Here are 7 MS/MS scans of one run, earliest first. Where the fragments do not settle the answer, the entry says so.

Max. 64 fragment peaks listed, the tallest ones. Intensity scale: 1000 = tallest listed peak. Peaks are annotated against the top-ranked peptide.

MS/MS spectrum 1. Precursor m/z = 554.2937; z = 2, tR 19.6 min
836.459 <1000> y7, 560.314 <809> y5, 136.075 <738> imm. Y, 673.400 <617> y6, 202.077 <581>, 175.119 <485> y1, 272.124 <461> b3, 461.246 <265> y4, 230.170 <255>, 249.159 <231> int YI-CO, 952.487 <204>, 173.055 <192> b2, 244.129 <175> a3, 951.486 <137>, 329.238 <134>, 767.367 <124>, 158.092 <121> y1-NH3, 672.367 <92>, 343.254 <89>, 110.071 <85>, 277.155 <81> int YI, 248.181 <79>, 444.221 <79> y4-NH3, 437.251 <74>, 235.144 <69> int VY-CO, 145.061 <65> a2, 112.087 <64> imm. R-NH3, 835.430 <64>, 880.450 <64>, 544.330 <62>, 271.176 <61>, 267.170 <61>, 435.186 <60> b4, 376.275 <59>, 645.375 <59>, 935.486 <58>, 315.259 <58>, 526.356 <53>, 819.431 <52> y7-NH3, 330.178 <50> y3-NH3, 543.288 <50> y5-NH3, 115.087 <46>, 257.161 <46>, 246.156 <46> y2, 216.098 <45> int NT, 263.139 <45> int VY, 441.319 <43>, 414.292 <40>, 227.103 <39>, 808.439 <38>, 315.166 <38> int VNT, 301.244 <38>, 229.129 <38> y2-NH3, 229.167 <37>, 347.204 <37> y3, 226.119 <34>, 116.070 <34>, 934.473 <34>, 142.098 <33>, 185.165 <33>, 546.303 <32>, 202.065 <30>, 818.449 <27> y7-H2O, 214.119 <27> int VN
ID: DGVYIVNTAR (confidence 99%)
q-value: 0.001
Neutral mass: 1106.573 Da

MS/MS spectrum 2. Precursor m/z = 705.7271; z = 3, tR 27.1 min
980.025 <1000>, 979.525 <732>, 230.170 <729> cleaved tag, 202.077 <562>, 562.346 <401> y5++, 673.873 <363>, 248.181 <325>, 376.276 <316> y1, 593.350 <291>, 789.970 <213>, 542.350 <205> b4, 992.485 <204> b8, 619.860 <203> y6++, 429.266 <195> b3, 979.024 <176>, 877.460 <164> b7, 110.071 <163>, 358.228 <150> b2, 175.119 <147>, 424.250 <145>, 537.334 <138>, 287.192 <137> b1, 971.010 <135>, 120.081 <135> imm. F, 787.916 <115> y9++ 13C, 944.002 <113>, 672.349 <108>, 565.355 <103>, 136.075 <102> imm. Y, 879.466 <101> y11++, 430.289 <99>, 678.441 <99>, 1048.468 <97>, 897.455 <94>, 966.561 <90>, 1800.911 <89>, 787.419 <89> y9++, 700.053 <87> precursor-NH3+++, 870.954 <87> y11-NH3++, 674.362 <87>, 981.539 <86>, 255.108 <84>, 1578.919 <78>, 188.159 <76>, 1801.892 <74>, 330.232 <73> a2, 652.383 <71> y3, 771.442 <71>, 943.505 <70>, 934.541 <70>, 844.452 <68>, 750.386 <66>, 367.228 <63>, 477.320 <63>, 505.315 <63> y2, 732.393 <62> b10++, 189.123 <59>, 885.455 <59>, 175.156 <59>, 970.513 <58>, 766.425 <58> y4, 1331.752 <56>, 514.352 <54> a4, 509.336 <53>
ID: (tmt)-GAAIYGDDK(tmt)NFEK(tmt) (confidence 99%)
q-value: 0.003
Neutral mass: 2114.159 Da

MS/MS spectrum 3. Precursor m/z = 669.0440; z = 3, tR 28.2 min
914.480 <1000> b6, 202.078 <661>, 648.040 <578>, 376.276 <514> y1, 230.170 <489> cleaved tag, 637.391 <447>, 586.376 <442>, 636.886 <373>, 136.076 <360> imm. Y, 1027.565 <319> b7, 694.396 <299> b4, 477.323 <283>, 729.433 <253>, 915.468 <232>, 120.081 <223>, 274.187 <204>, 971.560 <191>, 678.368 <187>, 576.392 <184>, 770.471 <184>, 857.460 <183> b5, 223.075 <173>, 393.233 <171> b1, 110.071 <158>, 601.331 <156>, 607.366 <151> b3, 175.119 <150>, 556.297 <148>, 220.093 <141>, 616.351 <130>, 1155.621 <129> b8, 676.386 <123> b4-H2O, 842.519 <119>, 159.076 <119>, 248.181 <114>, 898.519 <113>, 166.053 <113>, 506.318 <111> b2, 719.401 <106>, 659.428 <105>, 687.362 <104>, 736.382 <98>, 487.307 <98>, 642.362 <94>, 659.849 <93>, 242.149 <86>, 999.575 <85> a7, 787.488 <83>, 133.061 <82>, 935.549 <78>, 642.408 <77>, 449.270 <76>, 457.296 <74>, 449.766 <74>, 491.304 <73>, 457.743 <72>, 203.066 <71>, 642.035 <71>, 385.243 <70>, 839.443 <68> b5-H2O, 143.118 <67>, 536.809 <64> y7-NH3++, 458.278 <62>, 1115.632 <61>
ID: (tmt)-YLTSYGIQQMVNK(tmt) at M+2 (confidence 85%); (tmt)-YLTSYGIQQMVN(deam)K(tmt) at M+1 (confidence 10%)
Either deamidation, or the instrument picked a heavier isotope.
Neutral mass: 2004.110 Da (M+2 peak)

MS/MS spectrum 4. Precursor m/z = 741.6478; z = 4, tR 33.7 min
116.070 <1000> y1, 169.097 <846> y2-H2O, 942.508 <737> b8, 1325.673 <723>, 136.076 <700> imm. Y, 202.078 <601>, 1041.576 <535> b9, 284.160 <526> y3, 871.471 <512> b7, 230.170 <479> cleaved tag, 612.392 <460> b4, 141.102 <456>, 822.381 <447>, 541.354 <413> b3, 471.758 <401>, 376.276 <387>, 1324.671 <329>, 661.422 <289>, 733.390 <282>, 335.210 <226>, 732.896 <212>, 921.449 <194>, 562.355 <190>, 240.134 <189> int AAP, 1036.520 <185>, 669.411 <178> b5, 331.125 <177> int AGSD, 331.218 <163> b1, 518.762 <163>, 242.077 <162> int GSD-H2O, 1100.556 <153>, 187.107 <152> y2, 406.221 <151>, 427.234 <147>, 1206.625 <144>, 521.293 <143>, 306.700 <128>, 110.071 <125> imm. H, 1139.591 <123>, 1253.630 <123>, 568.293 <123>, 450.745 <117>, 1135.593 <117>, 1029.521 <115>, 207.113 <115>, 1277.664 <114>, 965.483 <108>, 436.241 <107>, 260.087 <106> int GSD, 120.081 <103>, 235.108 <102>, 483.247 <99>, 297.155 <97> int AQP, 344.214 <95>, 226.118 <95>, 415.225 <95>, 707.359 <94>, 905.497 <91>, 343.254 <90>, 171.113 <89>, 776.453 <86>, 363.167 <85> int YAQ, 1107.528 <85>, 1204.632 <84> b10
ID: (tmt)-TPLAGSDAVYAQPAVYHTAPQAVAAPAP (confidence 90%)
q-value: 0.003
Neutral mass: 2962.562 Da

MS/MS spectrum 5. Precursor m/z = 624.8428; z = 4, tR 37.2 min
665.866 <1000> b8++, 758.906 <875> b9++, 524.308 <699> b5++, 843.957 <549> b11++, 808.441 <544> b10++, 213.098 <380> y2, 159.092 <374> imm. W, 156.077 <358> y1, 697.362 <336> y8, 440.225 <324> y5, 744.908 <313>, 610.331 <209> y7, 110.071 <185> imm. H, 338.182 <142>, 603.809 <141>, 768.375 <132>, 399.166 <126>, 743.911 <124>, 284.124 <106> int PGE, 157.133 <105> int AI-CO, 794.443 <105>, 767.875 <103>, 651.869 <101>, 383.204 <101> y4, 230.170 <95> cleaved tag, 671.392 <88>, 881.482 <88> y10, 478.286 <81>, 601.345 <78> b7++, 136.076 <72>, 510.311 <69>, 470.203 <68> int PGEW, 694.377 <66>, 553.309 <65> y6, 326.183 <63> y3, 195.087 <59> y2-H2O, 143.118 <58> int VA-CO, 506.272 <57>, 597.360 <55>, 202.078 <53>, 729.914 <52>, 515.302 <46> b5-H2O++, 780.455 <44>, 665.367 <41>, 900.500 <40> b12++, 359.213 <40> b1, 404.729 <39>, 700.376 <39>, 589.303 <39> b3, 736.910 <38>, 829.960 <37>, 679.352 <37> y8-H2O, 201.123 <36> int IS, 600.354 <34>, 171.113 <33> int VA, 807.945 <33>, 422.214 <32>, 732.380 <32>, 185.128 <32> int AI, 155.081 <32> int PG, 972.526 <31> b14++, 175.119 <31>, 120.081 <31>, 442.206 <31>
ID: (tmt)-ETETK(tmt)PGEWVAISGIGGLGH (confidence 99%)
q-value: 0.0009
Neutral mass: 2495.342 Da

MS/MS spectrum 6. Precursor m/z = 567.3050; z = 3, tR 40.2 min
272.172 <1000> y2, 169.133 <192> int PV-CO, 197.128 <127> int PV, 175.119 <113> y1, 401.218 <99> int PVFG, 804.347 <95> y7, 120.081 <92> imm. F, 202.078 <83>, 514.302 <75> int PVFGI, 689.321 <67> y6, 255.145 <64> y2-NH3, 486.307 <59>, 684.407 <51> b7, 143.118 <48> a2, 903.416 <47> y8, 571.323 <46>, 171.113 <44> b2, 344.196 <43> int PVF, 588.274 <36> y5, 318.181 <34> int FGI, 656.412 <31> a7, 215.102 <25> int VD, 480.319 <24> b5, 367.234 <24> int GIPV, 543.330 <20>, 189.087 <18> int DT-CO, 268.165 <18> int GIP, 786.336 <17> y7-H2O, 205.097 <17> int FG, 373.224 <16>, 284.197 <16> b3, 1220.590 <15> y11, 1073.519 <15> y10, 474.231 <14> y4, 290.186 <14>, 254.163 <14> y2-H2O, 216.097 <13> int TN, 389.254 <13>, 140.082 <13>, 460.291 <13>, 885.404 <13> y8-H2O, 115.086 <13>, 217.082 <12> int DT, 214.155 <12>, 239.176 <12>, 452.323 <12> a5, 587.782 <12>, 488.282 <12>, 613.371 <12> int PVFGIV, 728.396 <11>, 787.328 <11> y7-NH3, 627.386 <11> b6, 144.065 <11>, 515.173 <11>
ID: LGIPVFGIVDTNSDPR (confidence 99%)
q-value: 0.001
Neutral mass: 1698.893 Da

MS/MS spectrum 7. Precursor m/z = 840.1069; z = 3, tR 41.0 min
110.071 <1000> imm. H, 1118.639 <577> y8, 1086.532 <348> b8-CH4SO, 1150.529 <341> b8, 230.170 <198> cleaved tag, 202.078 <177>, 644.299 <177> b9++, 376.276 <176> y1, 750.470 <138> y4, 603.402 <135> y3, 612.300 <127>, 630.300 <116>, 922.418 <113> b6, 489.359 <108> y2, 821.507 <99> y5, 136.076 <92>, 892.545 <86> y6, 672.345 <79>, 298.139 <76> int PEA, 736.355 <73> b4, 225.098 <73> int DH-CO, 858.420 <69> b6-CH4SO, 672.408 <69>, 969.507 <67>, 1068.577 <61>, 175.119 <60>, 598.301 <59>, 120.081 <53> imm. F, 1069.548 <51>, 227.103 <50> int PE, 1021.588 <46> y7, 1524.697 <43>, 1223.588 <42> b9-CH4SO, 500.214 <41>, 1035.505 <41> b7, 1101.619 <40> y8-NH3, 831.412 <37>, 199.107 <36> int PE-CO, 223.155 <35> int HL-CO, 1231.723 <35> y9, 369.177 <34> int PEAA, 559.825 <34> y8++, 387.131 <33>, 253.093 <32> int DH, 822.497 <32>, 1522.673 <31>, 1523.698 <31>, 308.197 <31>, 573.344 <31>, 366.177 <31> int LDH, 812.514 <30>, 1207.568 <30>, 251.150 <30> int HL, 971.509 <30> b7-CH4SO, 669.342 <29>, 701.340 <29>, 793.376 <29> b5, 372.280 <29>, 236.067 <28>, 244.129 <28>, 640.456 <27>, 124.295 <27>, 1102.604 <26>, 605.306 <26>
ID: (tmt)-M(ox)IMDGELDHLPEAAFNLK(tmt) (confidence 70%); (tmt)-MIM(ox)DGELDHLPEAAFNLK(tmt) (confidence 30%)
Too few site-determining ions to place the modification firmly.
Neutral mass: 2517.299 Da

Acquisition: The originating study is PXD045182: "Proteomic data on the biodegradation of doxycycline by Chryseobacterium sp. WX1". organism=Chryseobacterium sp. P567. A doxycycline-degrading bacterium, Chryseobacterium sp. WX1, was studied to understand the molecular basis of doxycycline degradation. Cells were grown in triplicate in degradation medium with or without doxycycline (50 mg/L) for 24 h, and proteomes were compared by TMT-labelled quantitative proteomics, with the pooled TMT sample fractionated into 14 runs. Conditions of this sample: strain: WX1; material: cells; time: 24 h; medium: doxycycline degradation medium. The proteins were cleaved with trypsin. Spectra were acquired by HCD fragmentation; the instrument was Orbitrap Exploris 480.